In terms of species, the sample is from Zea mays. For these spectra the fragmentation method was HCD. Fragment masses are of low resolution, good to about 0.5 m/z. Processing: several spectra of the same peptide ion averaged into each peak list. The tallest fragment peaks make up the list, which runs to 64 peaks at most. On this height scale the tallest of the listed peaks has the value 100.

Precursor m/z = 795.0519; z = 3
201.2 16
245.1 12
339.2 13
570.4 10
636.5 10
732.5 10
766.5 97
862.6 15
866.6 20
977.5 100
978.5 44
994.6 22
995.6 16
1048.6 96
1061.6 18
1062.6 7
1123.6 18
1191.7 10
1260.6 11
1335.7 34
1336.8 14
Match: LRSYNDLDAPDEEVTVLDYR
ID confidence: strong
Not ruled out: -
PTMs: none
Monoisotopic mass: 2382.1339 Da
Backbone bonds with an ion: 6 of 19
Order taken from the database: L1-L7, P10-D11, E13-V14, T15-R20
What each peak is: 339.2 = b3-H2O+, 766.5 = y6+, 862.6 = b7+, 866.6 = y15-H2O++, 977.5 = b8+, 978.5 = b8+ M+1, 994.6 = y8+, 995.6 = y8+ M+1, 1048.6 = b9+, 1123.6 = y9+, 1260.6 = b11+, 1335.7 = y11+, 1336.8 = y11+ M+1